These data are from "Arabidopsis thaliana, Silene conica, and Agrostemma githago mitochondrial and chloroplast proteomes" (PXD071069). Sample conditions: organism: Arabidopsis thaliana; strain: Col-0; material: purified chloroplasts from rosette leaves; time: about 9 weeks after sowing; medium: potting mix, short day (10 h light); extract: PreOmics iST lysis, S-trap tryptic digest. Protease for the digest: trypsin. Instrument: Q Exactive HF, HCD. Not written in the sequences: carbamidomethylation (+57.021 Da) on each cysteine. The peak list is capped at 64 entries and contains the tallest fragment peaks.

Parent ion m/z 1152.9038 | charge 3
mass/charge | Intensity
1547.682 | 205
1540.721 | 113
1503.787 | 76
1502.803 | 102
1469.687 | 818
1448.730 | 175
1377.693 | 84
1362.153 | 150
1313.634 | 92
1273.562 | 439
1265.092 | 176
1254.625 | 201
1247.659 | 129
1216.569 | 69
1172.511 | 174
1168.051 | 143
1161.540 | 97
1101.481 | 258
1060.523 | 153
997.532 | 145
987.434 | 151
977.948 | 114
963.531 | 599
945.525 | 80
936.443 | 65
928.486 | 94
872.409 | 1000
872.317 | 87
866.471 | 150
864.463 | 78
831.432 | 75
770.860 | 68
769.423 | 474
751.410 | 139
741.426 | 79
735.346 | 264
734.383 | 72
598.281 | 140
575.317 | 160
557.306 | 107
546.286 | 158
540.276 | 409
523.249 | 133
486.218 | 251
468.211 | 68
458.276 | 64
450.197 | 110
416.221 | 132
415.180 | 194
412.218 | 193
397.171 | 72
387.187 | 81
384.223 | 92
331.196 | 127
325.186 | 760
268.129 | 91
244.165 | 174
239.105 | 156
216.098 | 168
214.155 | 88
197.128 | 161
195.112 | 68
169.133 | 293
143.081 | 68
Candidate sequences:
- TNPVQPPPPPPPPSVPSTEAPVTANDPNDSQSPK (almost certain)
Modified residues: none; Chemical formula: C151H234N40O53; Backbone bonds with an ion: 19 of 33; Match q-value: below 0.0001; Protein match: Sec-independent protein translocase protein TATB, chloroplastic (TATB, Q9XH75); Location: 162-195
Annotated peaks:
m/z 244.165: y2
m/z 331.196: y3
m/z 546.286: y5
m/z 872.409: y8
m/z 987.434: y9
m/z 1101.481: y10
m/z 1172.511: y11
m/z 1273.562: y12
m/z 1469.687: y14
m/z 735.346: y14^2+
m/z 1540.721: y15
m/z 770.860: y15^2+
m/z 977.948: y19^2+
m/z 1168.051: y23^2+
m/z 1216.569: y24^2+
m/z 1265.092: y25^2+
m/z 1313.634: y26^2+
m/z 1362.153: y27^2+
m/z 216.098: b2
m/z 412.218: b4
m/z 540.276: b5
m/z 734.383: b7
m/z 831.432: b8
m/z 928.486: b9
m/z 1502.803: b15
m/z 523.249: b5-NH3
m/z 384.223: a4
m/z 169.133: PV-CO internal
m/z 195.112: PP internal
m/z 197.128: PV internal
m/z 325.186: PVQ internal
m/z 415.180: PSTE internal
m/z 486.218: PSTEA internal
m/z 575.317: PPPPSV internal
m/z 598.281: PVTAND internal